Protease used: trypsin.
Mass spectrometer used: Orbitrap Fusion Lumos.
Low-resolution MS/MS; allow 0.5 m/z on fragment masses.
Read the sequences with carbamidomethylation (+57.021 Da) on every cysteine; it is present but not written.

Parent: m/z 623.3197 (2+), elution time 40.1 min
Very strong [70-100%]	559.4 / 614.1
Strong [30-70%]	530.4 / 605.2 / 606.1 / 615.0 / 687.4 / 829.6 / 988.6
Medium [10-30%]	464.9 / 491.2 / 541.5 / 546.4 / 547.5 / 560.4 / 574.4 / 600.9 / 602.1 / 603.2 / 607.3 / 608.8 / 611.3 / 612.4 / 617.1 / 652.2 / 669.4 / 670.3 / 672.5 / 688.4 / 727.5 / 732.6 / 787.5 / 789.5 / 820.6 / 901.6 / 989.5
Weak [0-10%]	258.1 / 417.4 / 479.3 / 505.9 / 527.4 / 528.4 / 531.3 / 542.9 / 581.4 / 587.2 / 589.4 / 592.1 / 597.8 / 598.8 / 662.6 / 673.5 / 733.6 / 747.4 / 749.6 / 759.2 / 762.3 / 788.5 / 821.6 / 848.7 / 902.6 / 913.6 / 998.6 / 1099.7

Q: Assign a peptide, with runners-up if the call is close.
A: {"DAASNDIPTLTK": 0.99}

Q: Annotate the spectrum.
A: 258.1 (b3); 530.4 (y10²⁺); 559.4 (y5); 560.4 (y5+i); 574.4 (b6); 614.1 (p-H2O²⁺); 669.4 (b7-H2O); 670.3 (b7-NH3); 672.5 (y6); 687.4 (b7); 688.4 (b7+i); 787.5 (y7); 901.6 (y8); 902.6 (y8+i); 988.6 (y9); 989.5 (y9+i); 998.6 (b10); 1099.7 (b11)

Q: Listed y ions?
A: y5, y6, y7, y8, y9 and y10.

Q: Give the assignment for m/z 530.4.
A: m/z: 530.4 | Ion: y10²⁺ | Description: the last 10 residues (ASNDIPTLTK), charge 2+

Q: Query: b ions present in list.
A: b3, b6, b7, b10 and b11.